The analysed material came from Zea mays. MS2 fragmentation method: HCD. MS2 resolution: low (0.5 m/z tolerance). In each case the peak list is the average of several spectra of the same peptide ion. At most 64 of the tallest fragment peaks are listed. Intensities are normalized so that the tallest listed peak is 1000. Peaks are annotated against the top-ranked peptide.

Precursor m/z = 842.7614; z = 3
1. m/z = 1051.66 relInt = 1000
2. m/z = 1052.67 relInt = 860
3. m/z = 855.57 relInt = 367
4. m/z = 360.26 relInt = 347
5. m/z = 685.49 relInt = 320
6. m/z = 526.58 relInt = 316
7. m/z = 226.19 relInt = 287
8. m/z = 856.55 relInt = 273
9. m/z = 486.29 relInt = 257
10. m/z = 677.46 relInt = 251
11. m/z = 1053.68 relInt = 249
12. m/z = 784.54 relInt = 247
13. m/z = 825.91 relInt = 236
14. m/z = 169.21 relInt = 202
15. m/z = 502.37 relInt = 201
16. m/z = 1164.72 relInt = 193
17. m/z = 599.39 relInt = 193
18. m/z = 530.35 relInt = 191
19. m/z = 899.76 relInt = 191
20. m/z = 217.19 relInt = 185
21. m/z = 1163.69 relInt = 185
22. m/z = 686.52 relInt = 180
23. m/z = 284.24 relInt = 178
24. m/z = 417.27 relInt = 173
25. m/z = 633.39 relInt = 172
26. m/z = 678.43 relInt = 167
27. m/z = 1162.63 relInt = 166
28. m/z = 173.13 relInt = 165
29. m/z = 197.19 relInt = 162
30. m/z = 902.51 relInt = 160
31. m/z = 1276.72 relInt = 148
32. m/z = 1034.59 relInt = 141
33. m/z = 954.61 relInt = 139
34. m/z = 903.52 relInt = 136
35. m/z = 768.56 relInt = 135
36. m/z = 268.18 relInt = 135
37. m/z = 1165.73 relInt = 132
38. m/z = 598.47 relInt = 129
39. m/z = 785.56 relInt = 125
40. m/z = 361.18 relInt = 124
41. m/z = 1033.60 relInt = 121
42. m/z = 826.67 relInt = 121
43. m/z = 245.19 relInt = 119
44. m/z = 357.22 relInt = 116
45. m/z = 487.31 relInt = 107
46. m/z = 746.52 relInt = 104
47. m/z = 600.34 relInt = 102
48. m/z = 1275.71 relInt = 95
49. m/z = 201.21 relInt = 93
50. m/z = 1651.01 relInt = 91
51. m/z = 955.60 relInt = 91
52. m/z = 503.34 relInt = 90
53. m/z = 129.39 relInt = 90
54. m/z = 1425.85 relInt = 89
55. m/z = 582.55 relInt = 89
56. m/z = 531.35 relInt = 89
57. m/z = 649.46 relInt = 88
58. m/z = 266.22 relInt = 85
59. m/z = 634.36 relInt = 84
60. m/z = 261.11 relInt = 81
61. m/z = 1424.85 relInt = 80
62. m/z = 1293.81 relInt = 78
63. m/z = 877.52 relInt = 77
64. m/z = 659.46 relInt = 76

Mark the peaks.
1051.66 y10, 855.57 y8, 685.49 y6, 526.58 y10++, 784.54 y7, 825.91 y15++, 1164.72 y11, 1163.69 y21++, 686.52 y6 isotope, 284.24 y2, 417.27 a4, 173.13 a2, 1276.72 y12-NH3, 1034.59 y10-NH3, 954.61 y9, 1165.73 y11 isotope, 598.47 y5, 785.56 y7 isotope, 201.21 b2, 266.22 y2-H2O, 1424.85 y13, 1293.81 y12, 877.52 b8

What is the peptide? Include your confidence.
{"AEPFDGIFPQMELPVAVSSQVHK": "almost certain"}

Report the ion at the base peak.
The signal at m/z 1051.66 corresponds to y10, namely the last 10 residues (PVAVSSQVHK), charge 1+.

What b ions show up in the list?
b2 and b8.

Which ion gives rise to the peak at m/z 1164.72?
m/z 1164.72 is labelled y11, which refers to the last 11 residues (LPVAVSSQVHK), charge 1+.